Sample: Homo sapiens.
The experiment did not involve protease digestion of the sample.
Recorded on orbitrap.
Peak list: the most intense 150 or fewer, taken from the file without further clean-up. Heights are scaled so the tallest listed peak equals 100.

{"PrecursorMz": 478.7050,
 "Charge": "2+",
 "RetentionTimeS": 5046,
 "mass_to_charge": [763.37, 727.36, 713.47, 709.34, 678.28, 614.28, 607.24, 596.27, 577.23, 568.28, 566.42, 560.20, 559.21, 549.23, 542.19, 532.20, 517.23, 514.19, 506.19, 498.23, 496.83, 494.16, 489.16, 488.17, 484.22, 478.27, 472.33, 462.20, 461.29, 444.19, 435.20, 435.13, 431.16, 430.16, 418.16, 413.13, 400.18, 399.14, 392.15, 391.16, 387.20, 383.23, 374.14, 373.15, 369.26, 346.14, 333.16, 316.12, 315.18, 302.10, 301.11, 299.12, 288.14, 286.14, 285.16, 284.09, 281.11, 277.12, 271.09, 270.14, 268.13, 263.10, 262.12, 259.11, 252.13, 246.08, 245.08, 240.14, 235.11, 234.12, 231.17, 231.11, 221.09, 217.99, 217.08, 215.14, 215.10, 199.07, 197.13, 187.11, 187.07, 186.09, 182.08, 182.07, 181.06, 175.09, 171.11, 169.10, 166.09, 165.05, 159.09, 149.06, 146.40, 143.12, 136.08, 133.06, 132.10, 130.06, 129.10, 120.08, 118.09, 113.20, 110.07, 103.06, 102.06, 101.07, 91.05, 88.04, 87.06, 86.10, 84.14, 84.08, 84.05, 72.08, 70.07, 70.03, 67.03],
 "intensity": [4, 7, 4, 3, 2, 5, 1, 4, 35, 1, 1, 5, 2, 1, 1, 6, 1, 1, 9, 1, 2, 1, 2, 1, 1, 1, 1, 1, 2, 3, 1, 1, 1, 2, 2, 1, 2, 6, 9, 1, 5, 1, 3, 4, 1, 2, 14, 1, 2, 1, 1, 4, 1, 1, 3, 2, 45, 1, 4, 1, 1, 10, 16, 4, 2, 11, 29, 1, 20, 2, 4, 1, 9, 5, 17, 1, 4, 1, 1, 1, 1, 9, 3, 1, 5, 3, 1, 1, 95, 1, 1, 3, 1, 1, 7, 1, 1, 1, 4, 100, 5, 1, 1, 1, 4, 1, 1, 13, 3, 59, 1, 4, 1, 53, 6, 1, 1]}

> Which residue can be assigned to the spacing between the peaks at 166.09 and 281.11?
Gap: 115.02 | Match: aspartate (D) | Residue mass: 115.03

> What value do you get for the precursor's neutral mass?
(m/z − 1.00728) × 2 = 955.395 Da.

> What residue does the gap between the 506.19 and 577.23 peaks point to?
The gap amounts to 71.04; the matching residue is alanine (A) at residue mass 71.04.

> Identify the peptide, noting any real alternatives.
{"DEFNAVDF": "very high"}

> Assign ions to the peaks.
166.09 is y1 | 281.11 is y2 | 245.08 is b2 | 392.15 is b3 | 506.19 is b4 | 577.23 is b5 | 263.10 is y2-H2O | 374.14 is b3-H2O | 489.16 is b4-NH3 | 559.21 is b5-H2O | 560.20 is b5-NH3 | 88.04 is a1 | 217.08 is a2 | 549.23 is a5 | 143.12 is internal-AV-CO | 171.11 is internal-AV | 186.09 is internal-NA | 187.11 is internal-VD-CO | 215.10 is internal-VD | 234.12 is internal-FN-CO | 259.11 is internal-EF-H2O | 262.12 is internal-FN | 277.12 is internal-EF | 285.16 is internal-NAV | 286.14 is internal-AVD | 333.16 is internal-FNA | 373.15 is internal-EFN-H2O | 391.16 is internal-EFN | 400.18 is internal-NAVD | 72.08 is imm. V | 84.05 is imm. E-H2O | 87.06 is imm. N | 102.06 is imm. E | 120.08 is imm. F | 246.08 is b2 13C

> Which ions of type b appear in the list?
b2, b3, b4 and b5.